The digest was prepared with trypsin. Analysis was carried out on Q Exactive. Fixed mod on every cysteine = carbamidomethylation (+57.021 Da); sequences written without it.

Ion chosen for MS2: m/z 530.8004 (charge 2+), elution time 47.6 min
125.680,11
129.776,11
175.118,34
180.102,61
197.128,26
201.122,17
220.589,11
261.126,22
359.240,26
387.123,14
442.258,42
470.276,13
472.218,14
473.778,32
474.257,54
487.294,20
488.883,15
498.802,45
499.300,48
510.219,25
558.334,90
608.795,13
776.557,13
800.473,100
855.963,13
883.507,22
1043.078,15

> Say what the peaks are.
175.118  y1
359.240  y3
487.294  y4
558.334  y5
800.473  y6
474.257  y7++
261.126  b2
470.276  y4-NH3
883.507  y7-CH4SO
442.258  y7-CH4SO++
197.128  b2-CH4SO
498.802  p-CH4SO++
499.300  p-CH4SO++ isotope

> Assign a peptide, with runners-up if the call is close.
IM[Oxidation]K[GG]AQALR
Posterior probability: 0.99
Also possible: none found

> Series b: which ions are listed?
b2.

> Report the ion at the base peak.
The ion at m/z 800.473 is y6, corresponding to the last 6 residues (KAQALR), charge 1+.

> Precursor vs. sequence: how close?
The error is +0.3 ppm, given a calculated m/z of 530.8002.

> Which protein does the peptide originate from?
Putative heat shock protein HSP 90-alpha A4 (HSP90AA4P, Q58FG1), residues 301 to 308 (other genes whose proteins hold it: 3).